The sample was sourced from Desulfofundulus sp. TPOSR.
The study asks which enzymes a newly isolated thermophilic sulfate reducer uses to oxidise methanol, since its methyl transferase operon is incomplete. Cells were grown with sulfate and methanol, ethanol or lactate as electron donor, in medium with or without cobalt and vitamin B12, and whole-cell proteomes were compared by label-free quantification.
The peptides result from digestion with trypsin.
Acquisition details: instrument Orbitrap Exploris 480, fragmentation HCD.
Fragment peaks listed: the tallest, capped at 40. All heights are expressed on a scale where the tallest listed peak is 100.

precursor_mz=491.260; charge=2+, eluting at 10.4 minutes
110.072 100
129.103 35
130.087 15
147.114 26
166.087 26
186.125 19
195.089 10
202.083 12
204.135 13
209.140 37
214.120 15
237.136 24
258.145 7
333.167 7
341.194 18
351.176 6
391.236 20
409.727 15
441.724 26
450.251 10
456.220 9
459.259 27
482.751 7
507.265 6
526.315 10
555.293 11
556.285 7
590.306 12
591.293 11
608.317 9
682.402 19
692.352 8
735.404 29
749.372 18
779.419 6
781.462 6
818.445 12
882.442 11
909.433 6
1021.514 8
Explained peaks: 147.114 -> y1, 391.236 -> y3, 735.404 -> y6, 882.442 -> y7, 441.724 -> y7++, 129.103 -> y1-H2O, 130.087 -> y1-NH3, 818.445 -> y7-CH4SO, 409.727 -> y7-CH4SO++, 459.259 -> parent-CH4SO++, 482.751 -> parent-NH3++
Call: VM[Oxidation]DKTPFK (99%)
Modified residues: oxidation on M2 | Formula: C44H72N10O13S | Intensity explained: 33% | Bond coverage: 4 of 7 | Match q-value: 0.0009 | Precursor neutral mass: 980.505 Da | Order taken from the database: D3-T5, P6-F7